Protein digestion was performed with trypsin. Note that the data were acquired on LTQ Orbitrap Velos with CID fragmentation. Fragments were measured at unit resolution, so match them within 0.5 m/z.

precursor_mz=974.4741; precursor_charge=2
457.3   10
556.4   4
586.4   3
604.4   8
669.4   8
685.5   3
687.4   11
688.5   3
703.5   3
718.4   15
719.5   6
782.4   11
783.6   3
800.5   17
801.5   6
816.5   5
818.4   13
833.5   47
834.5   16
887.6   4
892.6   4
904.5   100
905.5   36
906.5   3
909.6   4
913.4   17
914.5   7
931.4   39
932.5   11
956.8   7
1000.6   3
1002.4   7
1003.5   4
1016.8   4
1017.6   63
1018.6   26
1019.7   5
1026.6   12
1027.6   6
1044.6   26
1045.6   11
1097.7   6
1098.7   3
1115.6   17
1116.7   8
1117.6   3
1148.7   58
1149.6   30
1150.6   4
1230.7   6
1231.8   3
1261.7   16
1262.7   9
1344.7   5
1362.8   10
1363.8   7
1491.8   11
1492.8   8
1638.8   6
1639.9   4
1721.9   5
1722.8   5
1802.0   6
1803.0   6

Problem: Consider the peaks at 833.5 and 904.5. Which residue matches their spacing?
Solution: The residue mass of alanine (A) is 71.0, which matches the gap of 71.0.

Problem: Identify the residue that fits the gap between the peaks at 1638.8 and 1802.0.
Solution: They sit 163.2 apart, and that matches tyrosine (Y) (residue mass 163.1).

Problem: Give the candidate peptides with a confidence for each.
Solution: IIDDETLMIADNFFYK [0.99]

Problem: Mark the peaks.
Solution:
457.3	y3 or b4
604.4	y4
669.4	b6-18
687.4	b6
688.5	b6 iso1
718.4	y5
719.5	y5 iso1
782.4	b7-18
783.6	b7-18 iso1
800.5	b7
801.5	b7 iso1
816.5	y6-17
833.5	y6
834.5	y6 iso1
904.5	y7
905.5	y7 iso1
913.4	b8-18
914.5	b8-18 iso1
931.4	b8
932.5	b8 iso1
1000.6	y8-17
1017.6	y8
1018.6	y8 iso1
1026.6	b9-18
1027.6	b9-18 iso1
1044.6	b9
1045.6	b9 iso1
1097.7	b10-18
1098.7	b10-18 iso1
1115.6	b10
1116.7	b10 iso1
1148.7	y9
1149.6	y9 iso1
1230.7	b11
1231.8	b11 iso1
1261.7	y10
1262.7	y10 iso1
1362.8	y11
1363.8	y11 iso1
1491.8	y12 or b13
1638.8	b14
1639.9	b14 iso1
1721.9	y14
1722.8	y14 iso1
1802.0	b15
1803.0	b15 iso1

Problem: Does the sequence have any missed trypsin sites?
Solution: Count: 0.

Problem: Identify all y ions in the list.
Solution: y4, y5, y6, y7, y8, y9, y10, y11 and y14.

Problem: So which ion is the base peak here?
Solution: m/z: 904.5 | Ion: y7 | Description: the last 7 residues (ADNFFYK), charge 1+

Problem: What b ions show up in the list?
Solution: b6, b7, b8, b9, b10, b11, b14 and b15.